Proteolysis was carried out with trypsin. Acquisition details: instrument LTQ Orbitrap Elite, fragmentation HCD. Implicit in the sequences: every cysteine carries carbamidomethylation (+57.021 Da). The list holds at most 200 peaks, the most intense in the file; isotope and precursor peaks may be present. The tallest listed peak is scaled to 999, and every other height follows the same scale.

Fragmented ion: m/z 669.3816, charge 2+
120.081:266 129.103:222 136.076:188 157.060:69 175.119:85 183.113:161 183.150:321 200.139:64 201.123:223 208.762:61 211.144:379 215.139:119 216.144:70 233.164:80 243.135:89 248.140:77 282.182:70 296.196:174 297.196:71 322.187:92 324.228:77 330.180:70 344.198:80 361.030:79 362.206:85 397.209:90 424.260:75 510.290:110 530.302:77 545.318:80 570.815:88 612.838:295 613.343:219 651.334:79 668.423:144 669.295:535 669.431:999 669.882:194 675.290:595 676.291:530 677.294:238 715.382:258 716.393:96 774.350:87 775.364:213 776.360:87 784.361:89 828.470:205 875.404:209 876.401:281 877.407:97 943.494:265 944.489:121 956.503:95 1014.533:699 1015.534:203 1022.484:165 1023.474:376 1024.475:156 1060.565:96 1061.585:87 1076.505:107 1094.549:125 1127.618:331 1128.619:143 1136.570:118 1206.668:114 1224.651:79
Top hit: LPIADINAQNLR
Est. probability: 99%
Mods: none; Elemental formula: C58H100N18O18; Calculated mass: 1336.7463 Da; Mass error: +1.8 ppm; Intensity explained: 32%; Neutral mass: 1336.749 Da
Peak annotations:
* 175.119 = y1+
* 183.150 = a2+
* 211.144 = b2+
* 282.182 = int(PIA)
* 324.228 = b3+
* 397.209 = int(PIAD)
* 510.290 = b5+
* 530.302 = y4+
* 612.838 = y11++
* 613.343 = y11++ isotope
* 715.382 = y6+
* 828.470 = y7+
* 943.494 = y8+
* 944.489 = y8+ isotope
* 1014.533 = y9+
* 1015.534 = y9+ isotope
* 1127.618 = y10+
* 1128.619 = y10+ isotope
* 1206.668 = y11-H2O+